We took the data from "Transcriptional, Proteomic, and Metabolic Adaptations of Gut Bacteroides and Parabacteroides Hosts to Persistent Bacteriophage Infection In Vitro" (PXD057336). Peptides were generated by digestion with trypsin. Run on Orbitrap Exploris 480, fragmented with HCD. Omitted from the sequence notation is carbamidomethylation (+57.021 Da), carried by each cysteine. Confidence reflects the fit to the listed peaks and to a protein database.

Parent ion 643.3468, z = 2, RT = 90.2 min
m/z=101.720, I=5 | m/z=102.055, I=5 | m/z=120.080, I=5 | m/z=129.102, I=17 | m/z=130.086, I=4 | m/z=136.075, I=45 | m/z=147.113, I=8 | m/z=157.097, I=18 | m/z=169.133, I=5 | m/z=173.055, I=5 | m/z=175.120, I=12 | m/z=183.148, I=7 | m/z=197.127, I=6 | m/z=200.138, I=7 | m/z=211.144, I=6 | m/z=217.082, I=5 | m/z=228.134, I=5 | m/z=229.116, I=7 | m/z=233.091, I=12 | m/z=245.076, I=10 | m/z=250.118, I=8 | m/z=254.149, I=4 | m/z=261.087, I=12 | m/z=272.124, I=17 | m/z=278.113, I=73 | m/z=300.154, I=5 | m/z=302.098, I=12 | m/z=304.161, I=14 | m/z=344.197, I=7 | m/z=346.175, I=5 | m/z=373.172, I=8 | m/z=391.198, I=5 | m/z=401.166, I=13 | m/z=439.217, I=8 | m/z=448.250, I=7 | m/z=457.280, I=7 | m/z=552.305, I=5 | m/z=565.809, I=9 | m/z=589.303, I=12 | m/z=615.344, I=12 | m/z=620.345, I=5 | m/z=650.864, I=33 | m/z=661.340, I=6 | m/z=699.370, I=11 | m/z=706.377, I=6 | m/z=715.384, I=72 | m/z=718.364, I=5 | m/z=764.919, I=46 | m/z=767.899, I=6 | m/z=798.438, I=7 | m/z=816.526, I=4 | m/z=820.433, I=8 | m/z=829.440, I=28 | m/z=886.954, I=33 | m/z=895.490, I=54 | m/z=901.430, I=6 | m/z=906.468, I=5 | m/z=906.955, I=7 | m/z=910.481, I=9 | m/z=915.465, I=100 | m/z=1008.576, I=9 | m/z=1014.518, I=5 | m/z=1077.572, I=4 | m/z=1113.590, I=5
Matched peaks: y1 +K (147.113); y3 +YE (439.217); y4 +L (552.305); y5 +F (699.370); y6 +V (798.438); y7 +P (895.490); y7++ (448.250); y8 +L (1008.576); b2 +YN (278.113); b3 +L (391.198); y1-H2O (129.102); y1-NH3 (130.086); b2-NH3 (261.087); a2 (250.118); int(PVF) (344.197); int(LPVF) (457.280); int(PVFLY) (620.345); Imm-E (102.055); Imm-F (120.080); Imm-Y (136.075)
Best hit: YNLPVFLYEK
Estimated confidence: firm, 99%
Elemental formula: C64H92N12O16
Calculated mass: 1284.6754 Da
Precursor mass error: +2.8 ppm
Share of listed intensity explained: 33%
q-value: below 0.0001
Observed mass: 1284.679 Da